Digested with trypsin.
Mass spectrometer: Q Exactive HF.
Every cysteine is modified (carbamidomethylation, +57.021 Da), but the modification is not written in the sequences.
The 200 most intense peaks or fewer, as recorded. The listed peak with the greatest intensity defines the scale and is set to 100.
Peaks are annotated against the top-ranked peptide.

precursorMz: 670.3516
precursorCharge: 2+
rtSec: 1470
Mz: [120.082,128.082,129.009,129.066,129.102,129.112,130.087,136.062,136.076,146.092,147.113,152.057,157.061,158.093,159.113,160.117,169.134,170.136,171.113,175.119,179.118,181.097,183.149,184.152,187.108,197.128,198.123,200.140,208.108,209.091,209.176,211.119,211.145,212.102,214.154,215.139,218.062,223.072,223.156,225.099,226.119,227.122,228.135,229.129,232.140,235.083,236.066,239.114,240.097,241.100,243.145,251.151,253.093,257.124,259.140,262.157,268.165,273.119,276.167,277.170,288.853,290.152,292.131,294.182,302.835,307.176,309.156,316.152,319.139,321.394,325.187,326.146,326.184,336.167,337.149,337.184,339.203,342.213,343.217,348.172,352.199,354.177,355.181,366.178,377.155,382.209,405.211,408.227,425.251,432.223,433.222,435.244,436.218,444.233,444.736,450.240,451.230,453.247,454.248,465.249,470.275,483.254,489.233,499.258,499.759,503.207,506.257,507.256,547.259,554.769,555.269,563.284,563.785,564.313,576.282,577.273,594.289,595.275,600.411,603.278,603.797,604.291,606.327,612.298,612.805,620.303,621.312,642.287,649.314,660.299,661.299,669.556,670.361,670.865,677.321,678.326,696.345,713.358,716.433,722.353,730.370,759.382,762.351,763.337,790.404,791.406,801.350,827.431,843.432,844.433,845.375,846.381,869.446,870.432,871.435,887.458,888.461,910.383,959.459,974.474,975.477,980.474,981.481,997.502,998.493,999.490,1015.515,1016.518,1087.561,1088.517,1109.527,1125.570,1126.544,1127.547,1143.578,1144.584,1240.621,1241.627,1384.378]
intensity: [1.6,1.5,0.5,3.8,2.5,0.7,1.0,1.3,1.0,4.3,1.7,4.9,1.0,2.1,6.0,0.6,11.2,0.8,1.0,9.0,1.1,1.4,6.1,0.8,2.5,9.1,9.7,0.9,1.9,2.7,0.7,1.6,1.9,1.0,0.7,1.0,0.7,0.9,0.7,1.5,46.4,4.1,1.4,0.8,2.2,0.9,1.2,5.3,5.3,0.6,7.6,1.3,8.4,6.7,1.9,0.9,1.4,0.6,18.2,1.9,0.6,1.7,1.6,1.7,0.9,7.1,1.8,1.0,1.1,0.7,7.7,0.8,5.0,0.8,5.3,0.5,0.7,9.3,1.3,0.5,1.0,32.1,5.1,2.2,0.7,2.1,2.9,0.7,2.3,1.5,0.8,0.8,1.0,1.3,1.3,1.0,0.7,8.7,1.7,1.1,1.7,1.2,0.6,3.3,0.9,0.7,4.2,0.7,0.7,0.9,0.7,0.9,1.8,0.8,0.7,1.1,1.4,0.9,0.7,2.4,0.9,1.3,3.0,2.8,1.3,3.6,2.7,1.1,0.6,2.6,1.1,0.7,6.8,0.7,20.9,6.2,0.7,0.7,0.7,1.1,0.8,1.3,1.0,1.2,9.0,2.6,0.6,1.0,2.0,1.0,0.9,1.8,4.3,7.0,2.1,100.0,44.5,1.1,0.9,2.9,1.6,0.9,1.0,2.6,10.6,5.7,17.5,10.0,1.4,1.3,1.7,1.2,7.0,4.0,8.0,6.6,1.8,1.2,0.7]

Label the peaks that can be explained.
175.119: y1
276.167: y2
405.211: y3
506.257: y4
620.303: y5
677.321: y6
790.404: y7
887.458: y8
444.233: y8 2+
1015.515: y9
1143.578: y10
1240.621: y11
197.128: b2
325.187: b3
453.247: b4
158.093: y1-NH3
259.140: y2-NH3
489.233: y4-NH3
603.278: y5-NH3
660.299: y6-NH3
869.446: y8-H2O
870.432: y8-NH3
997.502: y9-H2O
998.493: y9-NH3
499.258: y9-H2O 2+
1125.570: y10-H2O
1126.544: y10-NH3
563.284: y10-H2O 2+
179.118: b2-H2O
307.176: b3-H2O
436.218: b4-NH3
169.134: a2
425.251: a4
171.113: IG internal
183.149: PI-CO internal
198.123: PQ-CO internal
211.145: PI internal
226.119: PQ internal
229.129: QQ-CO internal
257.124: QQ internal
268.165: PIG internal
273.119: GNT internal
339.203: QPI internal
354.177: PQQ internal
382.209: PIGN internal
451.230: PQQP internal
483.254: PIGNT internal
564.313: PQQPI internal
612.298: PIGNTE internal
129.112: imm R
170.136: a2 M+1
184.152: PI-CO internal M+1
227.122: PQ internal M+1
277.170: y2 M+1
355.181: PQQ internal M+1
444.736: y8 2+ M+1
454.248: b4 M+1
499.759: y9-H2O 2+ M+1
507.256: y4 M+1
621.312: y5 M+1
661.299: y6-NH3 M+1
678.326: y6 M+1
791.406: y7 M+1
871.435: y8-NH3 M+1
888.461: y8 M+1
999.490: y9-NH3 M+1
1016.518: y9 M+1
1127.547: y10-NH3 M+1
1144.584: y10 M+1
1241.627: y11 M+1

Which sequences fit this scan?
VPQQPIGNTETR, firm, 99%

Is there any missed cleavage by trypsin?
None present.